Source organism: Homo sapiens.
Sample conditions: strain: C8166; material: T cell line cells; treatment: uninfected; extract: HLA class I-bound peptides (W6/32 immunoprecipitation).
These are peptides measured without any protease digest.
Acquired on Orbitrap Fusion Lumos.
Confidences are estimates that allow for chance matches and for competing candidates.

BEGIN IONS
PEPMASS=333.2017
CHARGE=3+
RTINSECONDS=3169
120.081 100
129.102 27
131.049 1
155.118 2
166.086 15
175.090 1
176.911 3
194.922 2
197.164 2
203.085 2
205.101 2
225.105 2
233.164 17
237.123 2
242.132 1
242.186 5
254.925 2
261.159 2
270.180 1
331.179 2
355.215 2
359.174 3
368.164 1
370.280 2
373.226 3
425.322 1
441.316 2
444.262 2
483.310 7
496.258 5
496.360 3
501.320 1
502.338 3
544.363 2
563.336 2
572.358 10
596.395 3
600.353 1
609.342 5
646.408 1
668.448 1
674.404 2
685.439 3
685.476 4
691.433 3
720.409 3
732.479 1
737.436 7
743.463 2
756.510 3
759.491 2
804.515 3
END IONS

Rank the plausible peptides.
1. FIKIKMAF (0.99)

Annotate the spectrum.
120.08 -> imm(F), 233.16 -> a2, 166.09 -> y1, 737.44 -> y6, 242.19 -> internal IK, 609.34 -> y5, 496.26 -> y4, 720.41 -> y6-NH3, 502.34 -> b4, 373.23 -> internal IKM, 743.46 -> b6-H2O, 444.26 -> internal IKMA, 237.12 -> y2, 370.28 -> internal KIK, 331.18 -> internal KMA, 203.09 -> internal MA, 261.16 -> b2, 175.09 -> internal MA-CO, 501.32 -> internal KIKM, 368.16 -> y3

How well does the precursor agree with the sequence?
Calculation gives m/z 333.2016, hence an error of +0.2 ppm.

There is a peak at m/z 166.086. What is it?
That's y1 at m/z 166.086, in other words the last residue (F), charge 1+.

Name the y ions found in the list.
y1, y2, y3, y4, y5 and y6.

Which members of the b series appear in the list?
b2 and b4.